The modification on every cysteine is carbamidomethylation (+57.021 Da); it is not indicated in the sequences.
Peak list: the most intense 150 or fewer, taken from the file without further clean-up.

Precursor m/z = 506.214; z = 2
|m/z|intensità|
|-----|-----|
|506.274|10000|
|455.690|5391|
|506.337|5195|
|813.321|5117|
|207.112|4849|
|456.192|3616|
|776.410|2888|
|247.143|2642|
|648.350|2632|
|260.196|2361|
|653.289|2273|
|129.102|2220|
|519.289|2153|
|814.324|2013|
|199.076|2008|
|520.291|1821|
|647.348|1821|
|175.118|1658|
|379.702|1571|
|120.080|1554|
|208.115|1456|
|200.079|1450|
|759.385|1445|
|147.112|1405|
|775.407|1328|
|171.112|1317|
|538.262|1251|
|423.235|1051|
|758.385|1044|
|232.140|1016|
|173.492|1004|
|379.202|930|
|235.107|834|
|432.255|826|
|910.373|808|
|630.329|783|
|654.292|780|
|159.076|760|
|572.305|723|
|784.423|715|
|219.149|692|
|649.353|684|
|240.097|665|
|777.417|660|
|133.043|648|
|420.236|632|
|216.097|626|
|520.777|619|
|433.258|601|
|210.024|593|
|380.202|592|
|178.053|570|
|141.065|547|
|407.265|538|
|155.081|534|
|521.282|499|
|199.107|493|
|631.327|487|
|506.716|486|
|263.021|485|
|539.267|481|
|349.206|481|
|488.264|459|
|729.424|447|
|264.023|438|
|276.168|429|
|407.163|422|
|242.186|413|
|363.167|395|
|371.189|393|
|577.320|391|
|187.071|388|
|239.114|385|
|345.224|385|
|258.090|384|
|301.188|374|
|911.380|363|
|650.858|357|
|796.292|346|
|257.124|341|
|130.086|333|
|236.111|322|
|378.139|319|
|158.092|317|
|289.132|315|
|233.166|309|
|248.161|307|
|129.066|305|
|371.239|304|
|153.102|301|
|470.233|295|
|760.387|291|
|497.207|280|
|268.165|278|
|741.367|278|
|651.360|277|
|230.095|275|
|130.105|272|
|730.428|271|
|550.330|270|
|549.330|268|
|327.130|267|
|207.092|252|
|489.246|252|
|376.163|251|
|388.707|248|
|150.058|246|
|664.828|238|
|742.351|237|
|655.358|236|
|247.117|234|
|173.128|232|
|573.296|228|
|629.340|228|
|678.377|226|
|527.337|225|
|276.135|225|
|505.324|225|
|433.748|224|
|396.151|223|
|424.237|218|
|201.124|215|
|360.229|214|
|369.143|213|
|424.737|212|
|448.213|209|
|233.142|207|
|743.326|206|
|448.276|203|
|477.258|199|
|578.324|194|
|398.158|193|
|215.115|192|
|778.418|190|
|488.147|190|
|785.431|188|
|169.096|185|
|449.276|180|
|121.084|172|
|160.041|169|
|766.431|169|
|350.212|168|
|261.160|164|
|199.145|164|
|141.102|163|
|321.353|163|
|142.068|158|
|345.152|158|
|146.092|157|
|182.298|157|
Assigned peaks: y1+ (175.118); y2+ (276.168); y3+ (423.235); y4+ (538.262); y5+ (653.289); y6+ (813.321); y6++ (407.163); y7+ (910.373); y7++ (455.690); b2+ (199.107); y1-NH3+ (158.092); y6-NH3+ (796.292); y6-H2O++ (398.158); a2+ (171.112); p-H2O++ (497.207); internal PCDD (488.147); immonium F (120.080); immonium C(cam) (133.043); immonium F isotope (121.084); y3+ isotope (424.237); y7++ isotope (456.192); y4+ isotope (539.267); y5+ isotope (654.292); y6+ isotope (814.324); y7+ isotope (911.380)
First choice: TPCDDFTR
Estimated confidence: 0.99
Close rivals: -
Theoretical neutral mass: 1010.4127 Da; Explained intensity: 26%; Bond coverage: 7 of 7; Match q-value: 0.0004; Species: Mus musculus; Measured neutral mass: 1010.413 Da; Order not shown by the fragments: none

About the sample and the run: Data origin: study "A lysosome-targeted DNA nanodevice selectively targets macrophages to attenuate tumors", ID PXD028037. Sample source (organism): Mus musculus. Peptides were generated by digestion with trypsin. Setup: Orbitrap Fusion Lumos, HCD.